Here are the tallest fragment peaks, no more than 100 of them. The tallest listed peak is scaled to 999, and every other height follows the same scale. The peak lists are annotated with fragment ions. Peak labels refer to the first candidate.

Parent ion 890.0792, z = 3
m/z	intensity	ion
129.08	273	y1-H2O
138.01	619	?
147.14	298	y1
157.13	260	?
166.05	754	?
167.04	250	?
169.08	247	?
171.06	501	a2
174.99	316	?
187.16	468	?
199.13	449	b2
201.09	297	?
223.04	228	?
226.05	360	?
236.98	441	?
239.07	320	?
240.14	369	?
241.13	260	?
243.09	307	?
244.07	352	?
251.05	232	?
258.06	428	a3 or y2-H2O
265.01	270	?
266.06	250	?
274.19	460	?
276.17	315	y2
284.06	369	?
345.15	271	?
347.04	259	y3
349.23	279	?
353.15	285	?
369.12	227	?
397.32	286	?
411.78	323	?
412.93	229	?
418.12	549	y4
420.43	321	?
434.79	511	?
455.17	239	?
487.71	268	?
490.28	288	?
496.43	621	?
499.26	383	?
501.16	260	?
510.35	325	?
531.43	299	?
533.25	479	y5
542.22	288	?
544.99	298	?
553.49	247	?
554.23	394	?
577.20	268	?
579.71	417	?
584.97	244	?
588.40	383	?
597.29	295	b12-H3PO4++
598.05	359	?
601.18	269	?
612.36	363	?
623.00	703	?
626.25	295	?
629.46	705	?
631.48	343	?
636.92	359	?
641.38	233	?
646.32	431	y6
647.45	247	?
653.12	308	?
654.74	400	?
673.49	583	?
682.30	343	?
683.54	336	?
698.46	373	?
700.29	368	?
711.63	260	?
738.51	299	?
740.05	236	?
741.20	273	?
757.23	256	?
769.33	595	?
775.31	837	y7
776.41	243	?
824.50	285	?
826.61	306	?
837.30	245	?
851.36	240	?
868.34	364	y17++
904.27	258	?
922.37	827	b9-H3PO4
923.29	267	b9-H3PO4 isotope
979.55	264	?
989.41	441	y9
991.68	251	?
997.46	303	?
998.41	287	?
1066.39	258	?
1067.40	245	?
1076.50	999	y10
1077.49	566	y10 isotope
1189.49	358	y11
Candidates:
1) VVSHDDS[Phospho]LSPSSSTLSTLELDAAEK (0.50)
2) VVSHDDSLS[Phospho]PSSSTLSTLELDAAEK (0.30)
3) VVS[Phospho]HDDSLSPSSSTLSTLELDAAEK (0.10)
Protein match: Myocardin-related transcription factor B (Mrtfb, P59759)
Taxon: Mus musculus
Precursor neutral mass: 2667.216 Da

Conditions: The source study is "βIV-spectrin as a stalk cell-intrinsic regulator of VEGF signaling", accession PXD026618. The material is from Mus musculus. Sample conditions: material: endothelial cells; extract: phosphopeptide enrichment, Fe-NTA. Data acquired on Orbitrap Fusion Lumos. Fragment tolerance: 0.5 m/z.